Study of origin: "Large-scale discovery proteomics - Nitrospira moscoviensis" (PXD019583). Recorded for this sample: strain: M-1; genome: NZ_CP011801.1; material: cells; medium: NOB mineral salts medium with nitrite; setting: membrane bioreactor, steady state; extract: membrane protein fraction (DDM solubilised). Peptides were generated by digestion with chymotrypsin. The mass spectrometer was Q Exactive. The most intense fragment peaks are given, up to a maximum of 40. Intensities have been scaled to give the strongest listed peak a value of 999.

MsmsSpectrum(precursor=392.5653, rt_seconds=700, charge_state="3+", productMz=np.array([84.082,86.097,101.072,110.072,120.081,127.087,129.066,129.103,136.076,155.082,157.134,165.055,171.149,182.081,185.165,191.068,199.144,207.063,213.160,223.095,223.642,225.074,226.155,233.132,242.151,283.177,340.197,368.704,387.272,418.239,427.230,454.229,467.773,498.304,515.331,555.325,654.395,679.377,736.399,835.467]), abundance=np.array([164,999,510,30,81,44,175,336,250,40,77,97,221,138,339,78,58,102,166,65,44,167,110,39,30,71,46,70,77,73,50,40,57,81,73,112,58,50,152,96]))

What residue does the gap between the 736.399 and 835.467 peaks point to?
The separation is 99.068, consistent with valine (V) at residue mass 99.068.

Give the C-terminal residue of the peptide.
Tyrosine, Y.

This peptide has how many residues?
Peptide length = 12 residues.

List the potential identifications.
1. GAIVVGPKGSKY (0.99)

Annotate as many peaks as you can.
84.082 -> imm(K-NH3); 86.097 -> imm(L/I); 101.072 -> a2; 127.087 -> GP-CO internal; 129.066 -> b2; 136.076 -> imm(Y); 155.082 -> GP internal; 171.149 -> VV-CO internal; 182.081 -> y1; 185.165 -> IV-CO internal; 199.144 -> VV internal; 213.160 -> IV internal; 226.155 -> PK internal; 242.151 -> b3; 283.177 -> GPK internal; 340.197 -> y6 2+; 368.704 -> y7 2+; 418.239 -> y8 2+; 454.229 -> y4; 467.773 -> y9 2+; 498.304 -> PKGSK internal; 679.377 -> y6; 736.399 -> y7; 835.467 -> y8

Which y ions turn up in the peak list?
y1, y4, y6, y7, y8 and y9.